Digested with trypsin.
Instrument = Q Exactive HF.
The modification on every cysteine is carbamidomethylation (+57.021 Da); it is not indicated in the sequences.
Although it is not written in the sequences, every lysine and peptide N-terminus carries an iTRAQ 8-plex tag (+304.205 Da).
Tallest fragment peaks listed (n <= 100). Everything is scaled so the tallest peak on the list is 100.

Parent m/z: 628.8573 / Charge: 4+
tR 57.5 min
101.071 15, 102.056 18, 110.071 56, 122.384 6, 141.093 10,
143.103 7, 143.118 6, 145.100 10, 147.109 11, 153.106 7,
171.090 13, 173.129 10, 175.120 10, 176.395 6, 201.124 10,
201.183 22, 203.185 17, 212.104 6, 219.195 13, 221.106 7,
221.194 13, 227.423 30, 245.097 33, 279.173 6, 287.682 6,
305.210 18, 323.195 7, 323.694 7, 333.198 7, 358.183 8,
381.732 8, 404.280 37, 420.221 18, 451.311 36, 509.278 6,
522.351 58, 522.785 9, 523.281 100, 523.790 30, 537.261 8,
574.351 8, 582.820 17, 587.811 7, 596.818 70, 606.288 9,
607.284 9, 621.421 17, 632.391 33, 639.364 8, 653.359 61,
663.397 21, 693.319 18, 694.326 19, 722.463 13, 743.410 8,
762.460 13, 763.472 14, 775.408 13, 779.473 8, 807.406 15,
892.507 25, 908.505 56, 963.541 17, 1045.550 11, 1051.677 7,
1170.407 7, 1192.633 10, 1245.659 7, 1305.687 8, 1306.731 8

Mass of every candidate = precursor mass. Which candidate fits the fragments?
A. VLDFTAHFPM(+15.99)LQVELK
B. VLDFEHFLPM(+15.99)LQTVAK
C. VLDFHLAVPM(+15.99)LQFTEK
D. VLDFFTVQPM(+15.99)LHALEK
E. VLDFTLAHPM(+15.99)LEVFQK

The answer is VLDFEHFLPM(+15.99)LQTVAK, option B.

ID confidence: 0.99
Peak assignments: 523.28 -> b6 2+; 596.82 -> b7 2+; 653.36 -> b8 2+; 522.35 -> y2; 908.51 -> b5; 110.07 -> imm(H); 404.28 -> b1; 451.31 -> y1; 245.10 -> PM(+15.99) internal; 632.39 -> b3; 305.21 -> whole tag; 102.06 -> imm(E); 621.42 -> y3; 101.07 -> imm(Q); 775.41 -> b10 2+; 722.46 -> y4; 1045.55 -> b6; 1192.63 -> b7; 201.12 -> TV internal; 173.13 -> TV-CO internal; 779.47 -> b4; 587.81 -> b7-H2O 2+